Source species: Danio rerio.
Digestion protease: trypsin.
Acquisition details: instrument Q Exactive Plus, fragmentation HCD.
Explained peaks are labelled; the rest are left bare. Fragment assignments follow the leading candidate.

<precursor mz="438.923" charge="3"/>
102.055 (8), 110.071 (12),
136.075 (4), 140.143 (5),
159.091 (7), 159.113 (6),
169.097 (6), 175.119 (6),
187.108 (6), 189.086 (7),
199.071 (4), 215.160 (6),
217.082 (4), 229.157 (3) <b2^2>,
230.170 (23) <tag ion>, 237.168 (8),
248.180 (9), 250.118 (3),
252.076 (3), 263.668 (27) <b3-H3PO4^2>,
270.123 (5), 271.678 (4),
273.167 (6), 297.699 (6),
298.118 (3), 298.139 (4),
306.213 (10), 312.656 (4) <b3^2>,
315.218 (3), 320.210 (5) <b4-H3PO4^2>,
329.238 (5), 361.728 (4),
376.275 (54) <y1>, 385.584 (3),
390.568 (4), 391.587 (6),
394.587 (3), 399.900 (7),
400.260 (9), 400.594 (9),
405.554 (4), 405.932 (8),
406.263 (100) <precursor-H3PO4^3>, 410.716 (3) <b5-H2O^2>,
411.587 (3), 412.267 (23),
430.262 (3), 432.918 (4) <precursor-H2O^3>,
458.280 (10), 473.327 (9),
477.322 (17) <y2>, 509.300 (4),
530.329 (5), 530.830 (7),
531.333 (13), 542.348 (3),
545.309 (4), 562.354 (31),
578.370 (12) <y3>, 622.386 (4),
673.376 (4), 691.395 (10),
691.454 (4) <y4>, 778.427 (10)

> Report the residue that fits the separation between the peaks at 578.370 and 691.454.
For a gap of 113.084, the match is leucine or isoleucine (L/I), with residue mass 113.084.

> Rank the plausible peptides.
(tmt)-RAS(ph)ITTK(tmt)
Estimated confidence: 0.99

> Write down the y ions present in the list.
y1, y2, y3 and y4.

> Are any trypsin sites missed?
It contains 1, located after R1.

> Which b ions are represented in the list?
b2 and b3.

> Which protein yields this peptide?
Ubiquitin-associated protein 2-like isoform X1 (ubap2l, A0A8M2B5X1), residues 546 to 552.